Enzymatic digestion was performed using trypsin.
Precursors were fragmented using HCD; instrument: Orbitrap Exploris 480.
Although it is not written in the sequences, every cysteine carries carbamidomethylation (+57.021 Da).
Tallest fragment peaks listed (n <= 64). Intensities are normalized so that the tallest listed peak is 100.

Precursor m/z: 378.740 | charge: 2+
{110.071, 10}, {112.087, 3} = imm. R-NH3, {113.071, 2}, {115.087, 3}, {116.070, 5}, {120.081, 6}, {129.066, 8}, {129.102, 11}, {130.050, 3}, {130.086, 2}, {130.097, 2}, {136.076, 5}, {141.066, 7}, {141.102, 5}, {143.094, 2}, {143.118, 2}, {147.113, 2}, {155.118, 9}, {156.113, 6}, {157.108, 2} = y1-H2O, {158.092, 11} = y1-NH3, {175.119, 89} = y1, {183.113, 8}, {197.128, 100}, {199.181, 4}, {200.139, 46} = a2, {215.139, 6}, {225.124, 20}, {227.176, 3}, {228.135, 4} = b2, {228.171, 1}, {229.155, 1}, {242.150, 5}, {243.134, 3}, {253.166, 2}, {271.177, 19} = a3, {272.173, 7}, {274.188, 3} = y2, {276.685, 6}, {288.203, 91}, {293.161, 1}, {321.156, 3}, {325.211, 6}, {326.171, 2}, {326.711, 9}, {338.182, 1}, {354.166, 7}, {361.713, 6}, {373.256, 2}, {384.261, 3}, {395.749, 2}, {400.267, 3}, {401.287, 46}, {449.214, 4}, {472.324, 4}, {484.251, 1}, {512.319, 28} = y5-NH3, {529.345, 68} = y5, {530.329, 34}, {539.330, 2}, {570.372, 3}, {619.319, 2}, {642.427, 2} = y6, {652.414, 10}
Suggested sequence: NLAAIVR
Estimated confidence: low
Competing matches: GLNALIR - very low
Measured neutral mass: 755.465 Da